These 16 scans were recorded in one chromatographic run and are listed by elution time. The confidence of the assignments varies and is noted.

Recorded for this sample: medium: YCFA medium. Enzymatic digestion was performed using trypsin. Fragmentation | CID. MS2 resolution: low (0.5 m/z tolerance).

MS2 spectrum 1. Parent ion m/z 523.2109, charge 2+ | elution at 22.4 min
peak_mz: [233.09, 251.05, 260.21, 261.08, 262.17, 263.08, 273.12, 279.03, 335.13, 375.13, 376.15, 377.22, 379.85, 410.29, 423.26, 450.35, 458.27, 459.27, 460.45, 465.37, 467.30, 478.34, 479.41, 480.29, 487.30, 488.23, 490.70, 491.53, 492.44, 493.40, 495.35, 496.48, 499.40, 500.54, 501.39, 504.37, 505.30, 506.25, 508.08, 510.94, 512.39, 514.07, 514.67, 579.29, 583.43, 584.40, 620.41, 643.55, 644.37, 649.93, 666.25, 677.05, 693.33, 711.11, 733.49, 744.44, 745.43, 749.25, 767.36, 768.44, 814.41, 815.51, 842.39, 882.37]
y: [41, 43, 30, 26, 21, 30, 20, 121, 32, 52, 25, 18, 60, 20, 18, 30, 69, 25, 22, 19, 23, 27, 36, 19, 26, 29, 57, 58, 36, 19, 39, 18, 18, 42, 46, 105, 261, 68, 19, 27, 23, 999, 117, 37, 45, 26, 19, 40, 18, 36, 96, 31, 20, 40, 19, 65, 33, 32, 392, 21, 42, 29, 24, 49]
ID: YDTSEDMGK, probability 0.99
Precursor error: +0.2 ppm | Backbone bonds with an ion: 6 of 8
Annotated peaks: 335.13 y3 | 579.29 y5 | 666.25 y6 | 767.36 y7 | 882.37 y8 | 279.03 b2 | 467.30 b4 | 711.11 b6 | 842.39 b7 | 749.25 y7-H2O | 251.05 a2 | 514.07 p-H2O²⁺ | 768.44 y7+i

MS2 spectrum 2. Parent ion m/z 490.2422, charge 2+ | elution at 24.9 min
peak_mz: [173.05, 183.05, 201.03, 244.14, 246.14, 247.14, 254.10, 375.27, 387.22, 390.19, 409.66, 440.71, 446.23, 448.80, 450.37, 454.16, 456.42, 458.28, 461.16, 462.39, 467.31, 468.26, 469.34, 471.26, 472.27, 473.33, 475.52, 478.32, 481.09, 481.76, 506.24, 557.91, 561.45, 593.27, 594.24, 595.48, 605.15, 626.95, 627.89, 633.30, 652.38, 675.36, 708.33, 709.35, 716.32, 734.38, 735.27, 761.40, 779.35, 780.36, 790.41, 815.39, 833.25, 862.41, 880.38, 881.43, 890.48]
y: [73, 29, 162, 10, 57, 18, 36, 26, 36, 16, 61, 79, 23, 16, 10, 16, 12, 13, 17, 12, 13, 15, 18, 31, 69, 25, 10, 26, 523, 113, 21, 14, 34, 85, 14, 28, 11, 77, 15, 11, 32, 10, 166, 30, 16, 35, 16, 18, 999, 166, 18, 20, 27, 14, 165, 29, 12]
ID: VTADSMEVK, probability 0.99
Precursor error: +0.7 ppm | Backbone bonds with an ion: 8 of 8
Annotated peaks: 246.14 y2 | 375.27 y3 | 506.24 y4 | 593.27 y5 | 708.33 y6 | 779.35 y7 | 880.38 y8 | 440.71 y8²⁺ | 201.03 b2 | 387.22 b4 | 734.38 b7 | 833.25 b8 | 183.05 b2-H2O | 254.10 b3-H2O | 173.05 a2 | 446.23 a5 | 481.09 p-H2O²⁺ | 594.24 y5+i | 709.35 y6+i | 735.27 b7+i | 780.36 y7+i | 881.43 y8+i

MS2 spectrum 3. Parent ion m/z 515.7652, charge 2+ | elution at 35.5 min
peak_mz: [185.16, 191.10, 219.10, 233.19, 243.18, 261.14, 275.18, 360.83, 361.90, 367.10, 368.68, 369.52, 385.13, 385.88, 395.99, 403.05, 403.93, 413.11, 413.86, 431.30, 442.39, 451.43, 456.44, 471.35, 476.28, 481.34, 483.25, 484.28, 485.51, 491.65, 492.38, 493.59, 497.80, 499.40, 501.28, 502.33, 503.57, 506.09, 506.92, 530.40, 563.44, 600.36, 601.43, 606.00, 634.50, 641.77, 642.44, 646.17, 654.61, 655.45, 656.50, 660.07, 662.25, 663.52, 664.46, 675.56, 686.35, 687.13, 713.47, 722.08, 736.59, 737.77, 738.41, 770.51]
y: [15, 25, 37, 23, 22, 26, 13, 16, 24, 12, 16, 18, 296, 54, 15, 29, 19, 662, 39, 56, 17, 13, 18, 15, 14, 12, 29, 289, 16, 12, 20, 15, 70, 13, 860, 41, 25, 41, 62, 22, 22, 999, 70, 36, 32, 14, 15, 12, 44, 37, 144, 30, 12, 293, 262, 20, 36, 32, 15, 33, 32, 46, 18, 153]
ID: EMGIVPEGAK, probability 0.99
Precursor error: -0.6 ppm | Backbone bonds with an ion: 3 of 9
Annotated peaks: 501.28 y5 | 600.36 y6 | 770.51 y8 | 261.14 b2 | 431.30 b4 | 530.40 b5 | 483.25 y5-H2O | 484.28 y5-NH3 | 243.18 b2-H2O | 413.11 b4-H2O | 233.19 a2 | 601.43 y6+i

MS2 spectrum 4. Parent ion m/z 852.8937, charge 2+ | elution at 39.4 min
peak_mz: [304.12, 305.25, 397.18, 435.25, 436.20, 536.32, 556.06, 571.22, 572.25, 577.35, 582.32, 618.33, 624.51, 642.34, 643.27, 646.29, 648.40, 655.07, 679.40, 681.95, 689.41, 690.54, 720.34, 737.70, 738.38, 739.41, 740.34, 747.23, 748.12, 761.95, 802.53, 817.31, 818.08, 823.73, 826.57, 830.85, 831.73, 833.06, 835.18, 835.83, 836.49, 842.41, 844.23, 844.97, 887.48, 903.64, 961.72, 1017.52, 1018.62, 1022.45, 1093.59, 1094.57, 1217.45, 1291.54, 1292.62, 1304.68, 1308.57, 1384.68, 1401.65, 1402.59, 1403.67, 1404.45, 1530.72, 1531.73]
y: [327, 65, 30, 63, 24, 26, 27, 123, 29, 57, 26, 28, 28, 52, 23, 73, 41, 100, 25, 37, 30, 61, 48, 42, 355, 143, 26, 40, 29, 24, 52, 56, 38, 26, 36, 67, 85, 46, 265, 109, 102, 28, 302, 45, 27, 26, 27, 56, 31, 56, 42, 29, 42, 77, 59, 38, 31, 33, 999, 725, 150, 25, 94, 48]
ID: (pyro)-QTIAPTAGEDYRDER, probability 0.99
Precursor error: -1.3 ppm | Backbone bonds with an ion: 5 of 14
Annotated peaks: 304.12 y2 | 738.38 y5 | 1308.57 y11 | 655.07 y11²⁺ | 690.54 y12²⁺ | 397.18 b4 | 1401.65 b13 | 1530.72 b14 | 720.34 y5-H2O | 836.49 y6-NH3 | 1022.45 y8-NH3 | 1093.59 y9-NH3 | 1291.54 y11-NH3 | 577.35 b6-H2O | 648.40 b7-H2O | 1384.68 b13-NH3 | 835.18 b9-NH3 or y6-H2O | 844.23 p-H2O²⁺ | 739.41 y5+i | 1094.57 y9-NH3+i | 1292.62 y11-NH3+i | 1402.59 b13+i | 1531.73 b14+i

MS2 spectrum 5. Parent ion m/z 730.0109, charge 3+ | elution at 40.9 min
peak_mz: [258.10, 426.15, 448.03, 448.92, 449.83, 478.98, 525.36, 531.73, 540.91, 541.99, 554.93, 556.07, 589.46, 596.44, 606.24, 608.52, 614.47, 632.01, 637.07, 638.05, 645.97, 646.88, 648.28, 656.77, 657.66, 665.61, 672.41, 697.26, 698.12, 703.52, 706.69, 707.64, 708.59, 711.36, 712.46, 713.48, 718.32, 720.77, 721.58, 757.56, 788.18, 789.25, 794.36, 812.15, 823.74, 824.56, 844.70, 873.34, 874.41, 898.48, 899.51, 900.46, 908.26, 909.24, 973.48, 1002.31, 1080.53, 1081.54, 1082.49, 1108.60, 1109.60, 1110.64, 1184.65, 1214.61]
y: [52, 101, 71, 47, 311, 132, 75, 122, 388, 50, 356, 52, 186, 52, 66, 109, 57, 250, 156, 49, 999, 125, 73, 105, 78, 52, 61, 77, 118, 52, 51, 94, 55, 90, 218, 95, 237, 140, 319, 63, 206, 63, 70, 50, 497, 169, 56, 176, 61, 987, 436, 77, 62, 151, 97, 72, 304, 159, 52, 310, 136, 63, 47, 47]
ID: M(ox)RFDPMTGQPIPEGNEQPK, probability 0.65 / MRFDPM(ox)TGQPIPEGNEQPK, probability 0.35
The fragments leave the site open.
Annotated peaks under the best match: 672.41 y6 | 898.48 y8 | 449.83 y8²⁺ | 1108.60 y10 | 554.93 y10²⁺ | 698.12 y13²⁺ | 812.15 y15²⁺ | 794.36 b6 | 1080.53 b9 | 540.91 b9²⁺ | 589.46 b10²⁺ | 645.97 b11²⁺ | 844.70 b15²⁺ | 909.24 b16²⁺ | 531.73 b9-H2O²⁺ | 637.07 b11-H2O²⁺ | 899.51 y8+i | 1081.54 b9+i | 1109.60 y10+i

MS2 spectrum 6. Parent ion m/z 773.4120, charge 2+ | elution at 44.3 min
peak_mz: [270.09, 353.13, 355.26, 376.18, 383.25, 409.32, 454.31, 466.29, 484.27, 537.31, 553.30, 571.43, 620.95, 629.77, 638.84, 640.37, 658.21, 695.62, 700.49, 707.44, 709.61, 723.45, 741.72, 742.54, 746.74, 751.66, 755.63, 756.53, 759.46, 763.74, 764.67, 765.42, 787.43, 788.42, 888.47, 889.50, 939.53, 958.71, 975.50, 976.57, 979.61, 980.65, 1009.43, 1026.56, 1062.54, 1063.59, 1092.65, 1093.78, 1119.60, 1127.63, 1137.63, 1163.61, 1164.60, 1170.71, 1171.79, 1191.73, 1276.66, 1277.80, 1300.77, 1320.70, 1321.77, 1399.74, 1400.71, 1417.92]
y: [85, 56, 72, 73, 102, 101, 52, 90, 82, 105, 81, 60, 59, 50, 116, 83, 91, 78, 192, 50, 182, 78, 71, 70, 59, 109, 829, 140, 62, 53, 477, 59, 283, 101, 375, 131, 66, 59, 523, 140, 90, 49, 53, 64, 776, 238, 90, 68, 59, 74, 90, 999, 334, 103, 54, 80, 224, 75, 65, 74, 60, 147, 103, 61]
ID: VGIITSSTSYQYVK, probability 0.99
Precursor error: +0.5 ppm | Backbone bonds with an ion: 12 of 13
Annotated peaks: 409.32 y3 | 537.31 y4 | 700.49 y5 | 787.43 y6 | 888.47 y7 | 975.50 y8 | 1062.54 y9 | 1163.61 y10 | 1276.66 y11 | 638.84 y11²⁺ | 695.62 y12²⁺ | 270.09 b3 | 383.25 b4 | 484.27 b5 | 571.43 b6 | 759.46 b8 | 1009.43 b10 | 1137.63 b11 | 1300.77 b12 | 1399.74 b13 | 466.29 b5-H2O | 553.30 b6-H2O | 640.37 b7-H2O | 1119.60 b11-H2O | 355.26 a4 | 764.67 p-H2O²⁺ | 788.42 y6+i | 889.50 y7+i | 976.57 y8+i | 1063.59 y9+i | 1164.60 y10+i | 1277.80 y11+i | 1400.71 b13+i

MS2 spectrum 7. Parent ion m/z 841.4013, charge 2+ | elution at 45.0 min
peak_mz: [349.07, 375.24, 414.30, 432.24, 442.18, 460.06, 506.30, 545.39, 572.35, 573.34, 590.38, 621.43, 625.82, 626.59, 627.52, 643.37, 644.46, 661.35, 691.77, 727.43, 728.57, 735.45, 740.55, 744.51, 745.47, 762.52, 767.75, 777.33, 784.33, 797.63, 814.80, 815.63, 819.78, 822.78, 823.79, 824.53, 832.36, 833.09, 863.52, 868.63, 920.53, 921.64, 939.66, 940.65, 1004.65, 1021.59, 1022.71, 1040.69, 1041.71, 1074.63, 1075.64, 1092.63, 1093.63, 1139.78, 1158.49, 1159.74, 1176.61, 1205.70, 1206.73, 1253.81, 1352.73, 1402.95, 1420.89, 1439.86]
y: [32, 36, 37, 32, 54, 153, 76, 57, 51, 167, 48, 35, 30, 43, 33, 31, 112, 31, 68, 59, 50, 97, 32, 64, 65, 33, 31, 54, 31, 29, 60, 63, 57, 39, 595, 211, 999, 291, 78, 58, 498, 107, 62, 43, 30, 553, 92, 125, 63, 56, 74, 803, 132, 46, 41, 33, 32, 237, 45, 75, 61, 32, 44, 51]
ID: QNSFIATGQNDMISR, probability 0.99
Precursor error: -0.5 ppm | Backbone bonds with an ion: 12 of 14
Annotated peaks: 375.24 y3 | 506.30 y4 | 621.43 y5 | 735.45 y6 | 863.52 y7 | 920.53 y8 | 1021.59 y9 | 1092.63 y10 | 1205.70 y11 | 1352.73 y12 | 1439.86 y13 | 590.38 b5 | 661.35 b6 | 762.52 b7 | 1176.61 b11 | 1420.89 b13 | 1074.63 y10-H2O | 1075.64 y10-NH3 | 572.35 b5-H2O | 573.34 b5-NH3 | 643.37 b6-H2O | 644.46 b6-NH3 | 744.51 b7-H2O | 745.47 b7-NH3 | 832.36 p-H2O²⁺ | 921.64 y8+i | 1022.71 y9+i | 1093.63 y10+i | 1206.73 y11+i

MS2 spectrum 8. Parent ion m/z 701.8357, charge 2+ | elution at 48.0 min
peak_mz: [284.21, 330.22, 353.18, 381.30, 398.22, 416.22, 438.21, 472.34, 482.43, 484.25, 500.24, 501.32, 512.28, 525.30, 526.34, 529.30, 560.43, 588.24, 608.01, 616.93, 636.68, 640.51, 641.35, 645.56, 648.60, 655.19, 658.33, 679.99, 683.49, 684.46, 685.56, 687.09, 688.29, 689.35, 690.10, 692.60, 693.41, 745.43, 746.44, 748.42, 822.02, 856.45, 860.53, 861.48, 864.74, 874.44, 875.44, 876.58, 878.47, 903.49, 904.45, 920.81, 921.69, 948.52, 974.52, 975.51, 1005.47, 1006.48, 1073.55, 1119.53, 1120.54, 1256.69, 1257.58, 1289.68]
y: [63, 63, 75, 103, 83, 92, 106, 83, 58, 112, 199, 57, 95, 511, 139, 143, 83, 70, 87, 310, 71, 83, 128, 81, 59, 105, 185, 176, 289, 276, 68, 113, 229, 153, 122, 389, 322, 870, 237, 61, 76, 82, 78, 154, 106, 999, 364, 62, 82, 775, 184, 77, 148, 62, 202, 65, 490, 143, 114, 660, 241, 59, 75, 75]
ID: LGINMEGYSYQK, probability 0.99
Precursor error: -2.1 ppm | Backbone bonds with an ion: 10 of 11
Annotated peaks: 438.21 y3 | 525.30 y4 | 688.29 y5 | 745.43 y6 | 874.44 y7 | 1005.47 y8 | 1119.53 y9 | 560.43 y9²⁺ | 616.93 y10²⁺ | 1289.68 y11 | 645.56 y11²⁺ | 284.21 b3 | 398.22 b4 | 529.30 b5 | 658.33 b6 | 878.47 b8 | 1256.69 b11 | 856.45 y7-H2O | 381.30 b4-NH3 | 512.28 b5-NH3 | 641.35 b6-NH3 | 860.53 b8-H2O | 861.48 b8-NH3 | 948.52 b9-NH3 | 692.60 p-H2O²⁺ | 526.34 y4+i | 746.44 y6+i | 875.44 y7+i | 1006.48 y8+i | 1120.54 y9+i

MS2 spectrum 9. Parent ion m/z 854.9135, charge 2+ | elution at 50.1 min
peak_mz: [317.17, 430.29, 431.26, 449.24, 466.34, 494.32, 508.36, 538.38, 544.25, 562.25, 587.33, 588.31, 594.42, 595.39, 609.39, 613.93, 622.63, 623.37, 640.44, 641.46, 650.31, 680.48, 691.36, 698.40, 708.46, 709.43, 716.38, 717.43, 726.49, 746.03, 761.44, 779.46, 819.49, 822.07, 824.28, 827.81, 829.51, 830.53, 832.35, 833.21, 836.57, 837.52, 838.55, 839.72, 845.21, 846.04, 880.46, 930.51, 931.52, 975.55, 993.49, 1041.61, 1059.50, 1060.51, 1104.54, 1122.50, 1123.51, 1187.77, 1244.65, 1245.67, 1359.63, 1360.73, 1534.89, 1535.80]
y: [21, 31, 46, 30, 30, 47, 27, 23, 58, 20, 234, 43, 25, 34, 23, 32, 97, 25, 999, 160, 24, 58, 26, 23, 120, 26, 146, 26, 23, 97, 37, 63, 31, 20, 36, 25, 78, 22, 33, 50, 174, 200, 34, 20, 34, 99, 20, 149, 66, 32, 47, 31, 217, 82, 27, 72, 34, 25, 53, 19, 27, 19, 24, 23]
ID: AFMDGKETIEPLSDR, probability 0.99
Precursor error: -0.8 ppm | Backbone bonds with an ion: 10 of 14
Annotated peaks: 587.33 y5 | 716.38 y6 | 829.51 y7 | 930.51 y8 | 1059.50 y9 | 1187.77 y10 | 594.42 y10²⁺ | 1244.65 y11 | 622.63 y11²⁺ | 1359.63 y12 | 680.48 y12²⁺ | 746.03 y13²⁺ | 819.49 y14²⁺ | 650.31 b6 | 779.46 b7 | 880.46 b8 | 993.49 b9 | 1122.50 b10 | 698.40 y6-H2O | 1041.61 y9-H2O | 761.44 b7-H2O | 975.55 b9-H2O | 1104.54 b10-H2O | 494.32 a5 | 846.04 p-H2O²⁺ | 588.31 y5+i | 717.43 y6+i | 830.53 y7+i | 931.52 y8+i | 1060.51 y9+i | 1123.51 b10+i | 1245.67 y11+i | 1360.73 y12+i

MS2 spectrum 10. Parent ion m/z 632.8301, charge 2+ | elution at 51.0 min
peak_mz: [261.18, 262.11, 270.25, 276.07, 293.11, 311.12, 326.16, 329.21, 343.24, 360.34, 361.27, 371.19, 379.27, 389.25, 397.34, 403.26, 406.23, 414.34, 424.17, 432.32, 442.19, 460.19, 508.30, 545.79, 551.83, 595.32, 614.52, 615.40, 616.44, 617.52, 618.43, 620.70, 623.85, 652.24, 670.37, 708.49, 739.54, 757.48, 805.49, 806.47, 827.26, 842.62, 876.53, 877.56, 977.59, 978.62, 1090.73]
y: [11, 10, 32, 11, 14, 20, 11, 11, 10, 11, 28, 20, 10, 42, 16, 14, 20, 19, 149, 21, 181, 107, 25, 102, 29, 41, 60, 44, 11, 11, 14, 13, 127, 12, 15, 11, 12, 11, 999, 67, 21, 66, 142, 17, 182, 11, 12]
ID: SSITAPLSFGER, probability 0.99
Precursor error: -0.2 ppm | Backbone bonds with an ion: 6 of 11
Annotated peaks: 508.30 y4 | 595.32 y5 | 805.49 y7 | 876.53 y8 | 977.59 y9 | 545.79 y10²⁺ | 389.25 b4 | 460.19 b5 | 757.48 b8 | 270.25 b3-H2O | 442.19 b5-H2O | 432.32 a5 | 623.85 p-H2O²⁺ | 806.47 y7+i | 877.56 y8+i | 978.62 y9+i

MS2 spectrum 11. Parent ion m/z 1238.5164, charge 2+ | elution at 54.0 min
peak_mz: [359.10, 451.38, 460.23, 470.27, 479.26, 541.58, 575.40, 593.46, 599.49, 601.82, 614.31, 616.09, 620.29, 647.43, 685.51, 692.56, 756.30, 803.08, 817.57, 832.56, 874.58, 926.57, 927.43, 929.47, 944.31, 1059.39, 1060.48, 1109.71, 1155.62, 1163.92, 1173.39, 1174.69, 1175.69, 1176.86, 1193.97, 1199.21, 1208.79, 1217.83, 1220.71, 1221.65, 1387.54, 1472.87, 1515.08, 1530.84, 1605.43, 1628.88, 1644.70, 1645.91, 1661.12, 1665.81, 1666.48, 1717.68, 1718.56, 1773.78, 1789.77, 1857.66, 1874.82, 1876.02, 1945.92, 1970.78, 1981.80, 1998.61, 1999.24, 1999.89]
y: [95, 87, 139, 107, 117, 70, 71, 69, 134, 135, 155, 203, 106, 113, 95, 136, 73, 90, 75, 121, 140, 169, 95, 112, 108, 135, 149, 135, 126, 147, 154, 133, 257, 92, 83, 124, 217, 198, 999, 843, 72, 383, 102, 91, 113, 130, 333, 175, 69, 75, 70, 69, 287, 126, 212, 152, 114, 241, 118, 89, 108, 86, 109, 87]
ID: AEDTNATENNDNGEEIADITPEN, probability 0.90
Precursor error: +1.0 ppm | Backbone bonds with an ion: 8 of 22
Annotated peaks: 359.10 y3 | 460.23 y4 | 1644.70 y15 | 1773.78 y16 | 1874.82 y17 | 1945.92 y18 | 1060.48 b10 | 1717.68 b16 | 1999.89 b19-NH3

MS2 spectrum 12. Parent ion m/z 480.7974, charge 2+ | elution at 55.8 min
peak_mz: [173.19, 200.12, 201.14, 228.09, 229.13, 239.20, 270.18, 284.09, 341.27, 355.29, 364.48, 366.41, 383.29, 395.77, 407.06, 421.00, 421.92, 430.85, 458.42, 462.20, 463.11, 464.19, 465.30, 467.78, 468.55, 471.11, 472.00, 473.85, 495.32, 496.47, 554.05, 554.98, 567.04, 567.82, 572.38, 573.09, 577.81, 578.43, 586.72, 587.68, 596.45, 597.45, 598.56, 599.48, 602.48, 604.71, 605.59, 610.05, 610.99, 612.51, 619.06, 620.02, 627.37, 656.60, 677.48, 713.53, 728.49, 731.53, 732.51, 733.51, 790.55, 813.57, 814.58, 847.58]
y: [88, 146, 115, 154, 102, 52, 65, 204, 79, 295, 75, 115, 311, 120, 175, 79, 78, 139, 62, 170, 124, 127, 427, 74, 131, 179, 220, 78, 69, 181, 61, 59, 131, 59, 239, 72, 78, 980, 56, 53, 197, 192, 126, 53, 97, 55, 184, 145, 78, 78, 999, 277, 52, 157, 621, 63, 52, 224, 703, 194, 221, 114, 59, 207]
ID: IGLVIFNGK, probability 0.99
Precursor error: -0.2 ppm | Backbone bonds with an ion: 6 of 8
Annotated peaks: 465.30 y4 | 578.43 y5 | 677.48 y6 | 790.55 y7 | 395.77 y7²⁺ | 847.58 y8 | 383.29 b4 | 496.47 b5 | 814.58 b8 | 355.29 a4 | 472.00 p-H2O²⁺

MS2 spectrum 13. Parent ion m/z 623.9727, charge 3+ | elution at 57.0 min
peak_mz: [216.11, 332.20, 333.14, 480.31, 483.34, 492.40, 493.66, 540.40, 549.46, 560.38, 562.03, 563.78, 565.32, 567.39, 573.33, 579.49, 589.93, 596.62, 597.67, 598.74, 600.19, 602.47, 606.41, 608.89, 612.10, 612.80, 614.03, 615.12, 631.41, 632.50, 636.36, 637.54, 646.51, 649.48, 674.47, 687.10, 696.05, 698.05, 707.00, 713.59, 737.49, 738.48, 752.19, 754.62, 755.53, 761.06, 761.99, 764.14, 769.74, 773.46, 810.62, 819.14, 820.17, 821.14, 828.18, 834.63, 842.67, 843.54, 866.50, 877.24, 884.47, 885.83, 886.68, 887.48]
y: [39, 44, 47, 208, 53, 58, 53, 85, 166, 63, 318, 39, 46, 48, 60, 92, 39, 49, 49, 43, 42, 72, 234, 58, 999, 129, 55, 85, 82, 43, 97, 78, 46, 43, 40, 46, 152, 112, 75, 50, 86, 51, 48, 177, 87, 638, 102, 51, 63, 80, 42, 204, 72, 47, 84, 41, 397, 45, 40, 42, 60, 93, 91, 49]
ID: NTELDTVNVM(ox)TGVFTGR, probability 0.99
Precursor error: +1.3 ppm | Backbone bonds with an ion: 11 of 16
Annotated peaks: 480.31 y4 | 579.49 y5 | 636.36 y6 | 737.49 y7 | 884.47 y8 | 492.40 y9²⁺ | 549.46 y10²⁺ | 649.48 y12²⁺ | 707.00 y13²⁺ | 828.18 y15²⁺ | 216.11 b2 | 573.33 b5 | 674.47 b6 | 773.46 b7 | 567.39 b10²⁺ | 696.05 b13²⁺ | 866.50 y8-H2O | 540.40 y10-H2O²⁺ | 698.05 y13-H2O²⁺ | 754.62 y14-H2O²⁺ | 819.14 y15-H2O²⁺ | 738.48 y7+i

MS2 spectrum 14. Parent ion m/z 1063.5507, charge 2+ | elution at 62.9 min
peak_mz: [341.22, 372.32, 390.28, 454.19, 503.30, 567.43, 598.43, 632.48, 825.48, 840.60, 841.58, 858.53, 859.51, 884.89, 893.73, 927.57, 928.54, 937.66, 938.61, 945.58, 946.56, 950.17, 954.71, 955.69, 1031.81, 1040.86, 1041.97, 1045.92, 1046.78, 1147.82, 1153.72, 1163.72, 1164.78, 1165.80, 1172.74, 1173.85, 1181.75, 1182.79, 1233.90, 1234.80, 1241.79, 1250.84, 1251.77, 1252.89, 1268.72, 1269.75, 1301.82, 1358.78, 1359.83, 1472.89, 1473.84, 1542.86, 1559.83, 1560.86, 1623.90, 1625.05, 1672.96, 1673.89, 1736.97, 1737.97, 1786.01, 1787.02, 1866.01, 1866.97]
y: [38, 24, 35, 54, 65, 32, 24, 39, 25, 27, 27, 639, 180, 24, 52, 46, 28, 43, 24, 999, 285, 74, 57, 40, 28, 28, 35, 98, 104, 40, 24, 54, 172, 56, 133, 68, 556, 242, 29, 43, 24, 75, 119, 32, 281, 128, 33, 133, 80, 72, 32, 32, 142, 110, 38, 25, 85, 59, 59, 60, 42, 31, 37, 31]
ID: NLIILSNGENISPEEIENK, probability 0.99
Precursor error: -1.6 ppm | Backbone bonds with an ion: 14 of 18
Annotated peaks: 390.28 y3 | 503.30 y4 | 632.48 y5 | 858.53 y7 | 945.58 y8 | 1172.74 y10 | 1301.82 y11 | 1358.78 y12 | 1472.89 y13 | 1559.83 y14 | 1672.96 y15 | 1786.01 y16 | 893.73 y16²⁺ | 950.17 y17²⁺ | 341.22 b3 | 567.43 b5 | 825.48 b8 | 954.71 b9 | 1181.75 b11 | 1268.72 b12 | 1623.90 b15 | 1736.97 b16 | 1866.01 b17 | 372.32 y3-H2O | 840.60 y7-H2O | 841.58 y7-NH3 | 927.57 y8-H2O | 1542.86 y14-NH3 | 937.66 b9-NH3 | 1163.72 b11-H2O | 1164.78 b11-NH3 | 1250.84 b12-H2O | 1251.77 b12-NH3 | 1153.72 a11 | 859.51 y7+i | 938.61 b9-NH3+i | 946.56 y8+i | 955.69 b9+i | 1165.80 b11-NH3+i | 1173.85 y10+i | 1182.79 b11+i | 1252.89 b12-NH3+i | 1269.75 b12+i | 1359.83 y12+i | 1473.84 y13+i | 1560.86 y14+i | 1625.05 b15+i | 1673.89 y15+i | 1737.97 b16+i | 1787.02 y16+i | 1866.97 b17+i

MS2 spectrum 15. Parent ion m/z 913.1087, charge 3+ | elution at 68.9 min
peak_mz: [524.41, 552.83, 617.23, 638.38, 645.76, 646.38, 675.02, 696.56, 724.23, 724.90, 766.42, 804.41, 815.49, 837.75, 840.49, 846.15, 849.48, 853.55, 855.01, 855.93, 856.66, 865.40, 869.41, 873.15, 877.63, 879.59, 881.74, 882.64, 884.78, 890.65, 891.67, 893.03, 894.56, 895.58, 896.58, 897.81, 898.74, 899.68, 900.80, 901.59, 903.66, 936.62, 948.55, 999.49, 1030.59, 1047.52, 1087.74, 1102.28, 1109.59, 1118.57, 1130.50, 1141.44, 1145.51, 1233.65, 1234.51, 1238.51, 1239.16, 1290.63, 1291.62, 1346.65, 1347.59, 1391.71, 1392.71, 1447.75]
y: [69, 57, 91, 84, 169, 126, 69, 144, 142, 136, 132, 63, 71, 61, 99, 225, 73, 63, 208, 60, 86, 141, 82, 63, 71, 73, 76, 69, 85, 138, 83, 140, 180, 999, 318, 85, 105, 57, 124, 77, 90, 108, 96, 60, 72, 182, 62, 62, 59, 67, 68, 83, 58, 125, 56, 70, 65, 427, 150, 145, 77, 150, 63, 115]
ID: TTWM(ox)NQAVVGEITPEQAVQNYVDK, probability 0.90
Precursor error: -0.8 ppm | Backbone bonds with an ion: 9 of 23
Annotated peaks: 638.38 y5 | 766.42 y6 | 865.40 y7 | 1290.63 y11 | 645.76 y11²⁺ | 1391.71 y12 | 696.56 y12²⁺ | 846.15 y15²⁺ | 895.58 y16²⁺ | 849.48 b7 | 948.55 b8 | 1047.52 b9 | 1233.65 b11 | 1346.65 b12 | 1447.75 b13 | 1030.59 b9-NH3 | 936.62 y8 or y17-NH3²⁺ | 1234.51 b11+i | 1291.62 y11+i | 1347.59 b12+i | 1392.71 y12+i

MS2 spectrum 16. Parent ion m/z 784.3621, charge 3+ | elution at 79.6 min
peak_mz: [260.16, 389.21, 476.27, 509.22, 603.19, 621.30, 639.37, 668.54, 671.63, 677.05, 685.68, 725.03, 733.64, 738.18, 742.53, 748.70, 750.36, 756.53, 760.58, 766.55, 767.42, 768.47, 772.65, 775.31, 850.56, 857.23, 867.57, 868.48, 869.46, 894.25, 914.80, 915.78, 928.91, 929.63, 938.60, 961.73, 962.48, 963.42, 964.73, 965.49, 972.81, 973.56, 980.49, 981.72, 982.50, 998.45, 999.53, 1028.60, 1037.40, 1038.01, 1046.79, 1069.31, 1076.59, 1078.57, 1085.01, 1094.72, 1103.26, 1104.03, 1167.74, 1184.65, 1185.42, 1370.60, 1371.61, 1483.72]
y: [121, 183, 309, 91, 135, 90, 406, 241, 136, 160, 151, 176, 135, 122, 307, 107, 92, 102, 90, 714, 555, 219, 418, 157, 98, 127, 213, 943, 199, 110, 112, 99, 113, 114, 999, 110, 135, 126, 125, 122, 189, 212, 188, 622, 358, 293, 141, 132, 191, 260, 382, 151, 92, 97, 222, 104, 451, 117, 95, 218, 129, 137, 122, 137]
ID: EFDNDYTIADWLTQYSEIK, probability 0.99
Precursor error: +0.1 ppm | Backbone bonds with an ion: 11 of 18
Annotated peaks: 260.16 y2 | 389.21 y3 | 476.27 y4 | 639.37 y5 | 767.42 y6 | 868.48 y7 | 1167.74 y9 | 621.30 b5 | 998.45 b8 | 1184.65 b10 | 1370.60 b11 | 685.68 b11²⁺ | 1483.72 b12 | 742.53 b12²⁺ | 938.60 b15²⁺ | 1046.79 b17²⁺ | 1103.26 b18²⁺ | 750.36 y6-NH3 | 668.54 y11-H2O²⁺ | 725.03 y12-H2O²⁺ | 603.19 b5-H2O | 929.63 b15-H2O²⁺ | 980.49 y16²⁺ or b8-H2O | 981.72 y8 or b16²⁺ | 768.47 y6+i | 869.46 y7+i | 999.53 b8+i | 1371.61 b11+i